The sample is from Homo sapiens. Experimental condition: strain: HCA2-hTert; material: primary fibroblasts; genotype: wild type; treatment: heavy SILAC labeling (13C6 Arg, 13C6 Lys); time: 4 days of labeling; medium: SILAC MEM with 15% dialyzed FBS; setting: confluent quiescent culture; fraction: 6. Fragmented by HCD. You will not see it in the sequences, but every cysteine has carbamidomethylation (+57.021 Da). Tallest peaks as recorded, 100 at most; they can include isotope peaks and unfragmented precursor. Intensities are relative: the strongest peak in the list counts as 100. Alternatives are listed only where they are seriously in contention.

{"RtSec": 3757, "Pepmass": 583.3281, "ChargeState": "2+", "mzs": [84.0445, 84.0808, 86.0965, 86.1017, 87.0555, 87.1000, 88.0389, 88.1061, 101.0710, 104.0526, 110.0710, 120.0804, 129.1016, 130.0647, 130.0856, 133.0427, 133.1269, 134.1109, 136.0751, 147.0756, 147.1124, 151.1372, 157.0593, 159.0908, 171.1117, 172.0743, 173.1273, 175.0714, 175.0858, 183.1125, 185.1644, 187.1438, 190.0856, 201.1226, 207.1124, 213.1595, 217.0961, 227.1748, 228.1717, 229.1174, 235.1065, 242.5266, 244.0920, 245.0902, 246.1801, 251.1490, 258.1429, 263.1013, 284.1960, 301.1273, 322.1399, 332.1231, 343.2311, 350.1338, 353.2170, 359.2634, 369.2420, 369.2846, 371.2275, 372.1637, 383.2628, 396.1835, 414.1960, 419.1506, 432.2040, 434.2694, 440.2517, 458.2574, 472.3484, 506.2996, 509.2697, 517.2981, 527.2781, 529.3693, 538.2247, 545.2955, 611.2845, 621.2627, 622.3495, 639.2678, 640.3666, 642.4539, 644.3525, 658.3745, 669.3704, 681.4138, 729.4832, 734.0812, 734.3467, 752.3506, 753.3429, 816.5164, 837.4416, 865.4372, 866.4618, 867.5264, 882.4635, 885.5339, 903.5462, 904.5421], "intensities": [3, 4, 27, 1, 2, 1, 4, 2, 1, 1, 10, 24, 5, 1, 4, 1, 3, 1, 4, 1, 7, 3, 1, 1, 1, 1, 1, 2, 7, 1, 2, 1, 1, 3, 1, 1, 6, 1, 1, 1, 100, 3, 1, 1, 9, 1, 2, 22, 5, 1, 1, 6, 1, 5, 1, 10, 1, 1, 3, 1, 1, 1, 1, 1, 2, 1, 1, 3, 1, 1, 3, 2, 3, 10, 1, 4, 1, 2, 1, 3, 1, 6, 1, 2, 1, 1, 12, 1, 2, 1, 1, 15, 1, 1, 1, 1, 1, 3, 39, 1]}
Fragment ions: y1 +K (147.1124), y2 +V (246.1801), y3 +I (359.2634), y4 +I (472.3484), y5 +G (529.3693), y6 +L (642.4539), y7 +S (729.4832), y8 +S (816.5164), y9 +S (903.5462), b2 +DF (263.1013), b3 +S (350.1338), y1-H2O (129.1016), y1-NH3 (130.0856), y2-H2O (228.1717), y9-H2O (885.5339), y10-NH3++ (517.2981), b2-H2O (245.0902), b3-H2O (332.1231), b4-H2O (419.1506), a1 (88.0389), a2 (235.1065), a3 (322.1399), internal-SS-CO (147.0756), internal-SS-H2O (157.0593), internal-LG (171.1117), internal-SL-CO (173.1273), internal-SS (175.0714), internal-SL-H2O (183.1125), internal-IV-CO (185.1644), internal-SL (201.1226), internal-IV (213.1595), internal-II (227.1748), internal-SLG (258.1429), internal-LGI (284.1960), internal-SLGI (371.2275), internal-GIIV (383.2628), Imm-K-NH3 (84.0808), Imm-L/I (86.0965), Imm-F (120.0804), Imm-L/I M+1 (87.1000), y9 M+1 (904.5421)
Candidate sequences: {"DFSSSLGIIVK": "99%"}
Molecular formula: C53H88N12O17; Monoisotopic mass: 1164.6390 Da; Precursor mass error: +2.2 ppm; Bond coverage: 9 of 10; Source protein: Myoferlin (MYOF, Q9NZM1); Order taken from the database: D1-F2